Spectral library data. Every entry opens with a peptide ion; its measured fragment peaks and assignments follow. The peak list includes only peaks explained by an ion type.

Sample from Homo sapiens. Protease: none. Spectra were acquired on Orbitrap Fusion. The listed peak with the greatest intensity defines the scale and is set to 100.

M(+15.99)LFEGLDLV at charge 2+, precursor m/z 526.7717
88.039;3 [Imm-D],
118.086;27 [y1],
120.080;8 [Imm-F],
197.128;2 [b2-CH4SO],
201.123;5 [int LD-CO],
229.118;5 [int LD],
231.170;9 [y2],
233.132;10 [a2],
261.127;7 [b2],
277.119;2 [int FE],
334.140;4 [int FEG],
344.198;4 [b3-CH4SO],
346.197;4 [y3],
408.196;13 [b3],
517.765;5 [precursor-H2O++],
537.238;8 [b4],
576.251;2 [b5-H2O],
594.260;5 [b5],
679.348;4 [a6],
707.345;18 [b6],
758.371;3 [b7-CH4SO],
804.358;4 [b7-H2O],
822.371;100 [b7],
907.462;4 [a8],
935.454;54 [b8]
Certainty: 0.99

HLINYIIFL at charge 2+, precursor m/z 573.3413
110.071;5 [Imm-H],
120.081;41 [Imm-F],
132.102;3 [y1],
136.076;4 [Imm-Y],
223.156;6 [a2],
251.150;10 [b2],
261.160;3 [y2-H2O],
279.171;33 [y2],
346.224;5 [b3-H2O],
364.235;4 [b3],
391.198;2 [int INY],
392.255;4 [y3],
478.278;7 [b4],
504.282;2 [int LINY],
613.346;6 [a5],
623.333;1 [b5-H2O],
624.315;2 [b5-NH3],
641.341;29 [b5],
726.430;5 [a6],
737.399;2 [b6-NH3],
754.424;44 [b6],
839.513;2 [a7],
850.482;2 [b7-NH3],
867.508;100 [b7],
1014.576;33 [b8]
Certainty: 0.99

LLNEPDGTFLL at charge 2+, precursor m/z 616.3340
120.081;23 [Imm-F],
132.102;18 [y1],
199.181;8 [a2],
213.087;3 [int PD],
226.082;2 [int NE-H2O],
227.176;6 [b2],
228.135;1 [int LN],
233.165;3 [int FL-CO],
244.093;5 [int NE],
245.186;18 [y2],
261.160;4 [int FL],
270.109;4 [int PDG],
341.218;5 [b3],
357.177;2 [int LNE],
371.156;3 [int PDGT],
392.255;5 [y3],
442.267;2 [a4],
453.235;1 [b4-NH3],
470.261;18 [b4],
518.225;3 [int PDGTF],
631.310;5 [int PDGTFL],
682.342;3 [b6],
739.365;4 [b7],
744.394;4 [y7-H2O],
762.404;28 [y7],
822.400;10 [b8-H2O],
823.392;5 [b8-NH3],
840.411;23 [b8],
891.447;2 [y8],
959.480;2 [a9],
969.471;20 [b9-H2O],
970.456;16 [b9-NH3],
987.479;89 [b9],
1005.489;2 [y9],
1082.555;8 [b10-H2O],
1083.540;10 [b10-NH3],
1100.563;100 [b10],
1231.659;20 [precursor]
Certainty: 0.99

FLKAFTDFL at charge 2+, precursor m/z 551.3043
84.081;10 [Imm-K-NH3],
86.097;46 [Imm-L/I],
120.082;68 [Imm-F],
132.103;19 [y1],
233.167;13 [a2],
261.161;9 [b2],
279.172;12 [y2],
460.294;7 [b4],
823.443;44 [b7],
841.449;10 [y7],
970.512;61 [b8],
1101.608;100 [precursor]
Certainty: 0.95

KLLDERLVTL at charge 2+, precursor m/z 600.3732
86.096;2 [Imm-L/I],
233.150;1 [y2],
470.301;1 [b4],
730.448;6 [y6],
845.475;3 [y7],
958.560;11 [y8],
967.599;1 [b8],
1071.645;9 [y9],
1199.739;100 [precursor]
Certainty: 0.95